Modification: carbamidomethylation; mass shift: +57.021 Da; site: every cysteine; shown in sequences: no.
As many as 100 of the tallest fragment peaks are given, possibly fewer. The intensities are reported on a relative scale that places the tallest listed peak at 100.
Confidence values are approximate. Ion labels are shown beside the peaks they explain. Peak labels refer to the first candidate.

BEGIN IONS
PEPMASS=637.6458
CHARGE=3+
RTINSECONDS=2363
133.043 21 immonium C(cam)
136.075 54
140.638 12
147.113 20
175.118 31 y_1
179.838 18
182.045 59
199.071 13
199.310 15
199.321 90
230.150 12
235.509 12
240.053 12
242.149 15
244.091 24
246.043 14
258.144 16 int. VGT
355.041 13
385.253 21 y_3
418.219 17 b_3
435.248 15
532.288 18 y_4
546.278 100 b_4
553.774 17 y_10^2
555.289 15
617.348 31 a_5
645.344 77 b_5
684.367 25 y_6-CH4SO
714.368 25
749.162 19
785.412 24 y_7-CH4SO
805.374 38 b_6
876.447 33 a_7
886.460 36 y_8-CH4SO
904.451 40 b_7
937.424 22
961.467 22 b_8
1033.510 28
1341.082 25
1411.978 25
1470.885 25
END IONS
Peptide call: RFNQVCVGTTSEM(+15.99)PLR
Estimated probability: 99%
Modified residues: oxidation on M13
Elemental formula: C79H131N25O26S2
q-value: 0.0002

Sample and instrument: Sample species: Schistosoma mansoni. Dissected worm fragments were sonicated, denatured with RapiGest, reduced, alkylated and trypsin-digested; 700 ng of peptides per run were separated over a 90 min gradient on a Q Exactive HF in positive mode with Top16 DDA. Conditions of this sample: material: esophageal fragment of adult worm; time: adult, 45 days after mouse infection. Proteolytic enzyme: trypsin. Spectrometer: Q Exactive HF.